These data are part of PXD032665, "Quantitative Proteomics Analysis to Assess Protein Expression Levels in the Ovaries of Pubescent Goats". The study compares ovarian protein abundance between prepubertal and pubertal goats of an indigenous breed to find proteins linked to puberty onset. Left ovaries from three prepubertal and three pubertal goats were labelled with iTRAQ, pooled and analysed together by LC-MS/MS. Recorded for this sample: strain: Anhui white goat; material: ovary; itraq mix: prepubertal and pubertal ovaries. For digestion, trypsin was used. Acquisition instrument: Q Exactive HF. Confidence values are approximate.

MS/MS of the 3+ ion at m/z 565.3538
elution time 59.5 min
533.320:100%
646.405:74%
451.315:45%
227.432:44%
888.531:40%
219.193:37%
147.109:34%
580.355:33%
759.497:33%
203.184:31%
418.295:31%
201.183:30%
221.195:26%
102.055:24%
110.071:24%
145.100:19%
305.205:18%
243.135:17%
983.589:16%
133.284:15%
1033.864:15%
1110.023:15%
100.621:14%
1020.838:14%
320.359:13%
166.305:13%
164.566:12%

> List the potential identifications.
* (itraq8)-LDILELLEK(itraq8) - 0.99

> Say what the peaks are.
{"102.055": "immonium E", "243.135": "int(LE)", "418.295": "b1", "451.315": "y1", "533.320": "b2", "580.355": "y2", "646.405": "b3", "759.497": "b4", "888.531": "b5", "983.589": "b6-H2O"}